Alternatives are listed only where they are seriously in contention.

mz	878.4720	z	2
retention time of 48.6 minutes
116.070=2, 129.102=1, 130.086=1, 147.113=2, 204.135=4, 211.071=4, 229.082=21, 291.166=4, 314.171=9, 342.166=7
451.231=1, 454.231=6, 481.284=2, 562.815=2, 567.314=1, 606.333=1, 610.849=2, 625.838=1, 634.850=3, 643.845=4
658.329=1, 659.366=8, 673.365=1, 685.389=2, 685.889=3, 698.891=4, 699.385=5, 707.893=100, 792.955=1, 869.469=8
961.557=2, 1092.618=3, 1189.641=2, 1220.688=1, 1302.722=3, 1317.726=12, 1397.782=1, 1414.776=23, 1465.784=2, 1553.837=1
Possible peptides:
1. [+42.0106]-EGIPPQQQRLIYSGK, probability 99%
PTMs: acetylation on the N-terminus; Calculated monoisotopic mass: 1754.9315 Da; Error: -1.2 ppm; Intensity explained: 90%; Bond coverage: 11 of 14; Species: Homo sapiens; Order taken from the database: Q7-L10
Marked peaks: 707.89 y12^2, 1414.78 y12, 229.08 b2, 1317.73 y11, 314.17 a3, 659.37 y11^2, 869.47 parent-H2O^2, 342.17 b3, 454.23 y4, 699.39 y12-NH3^2, 291.17 y3, 204.14 y2, 698.89 y12-H2O^2, 211.07 b2-H2O, 1302.72 b11, 1092.62 y9, 1465.78 b12, 147.11 y1, 1189.64 b10, 610.85 y10^2, 1220.69 y10, 451.23 internal PPQQ, 129.10 y1-H2O, 130.09 y1-NH3, 567.31 y5, 792.96 y14^2

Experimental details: Sample organism: Homo sapiens. Proteins were subjected to digestion with trypsin. Fragmentation mode: HCD.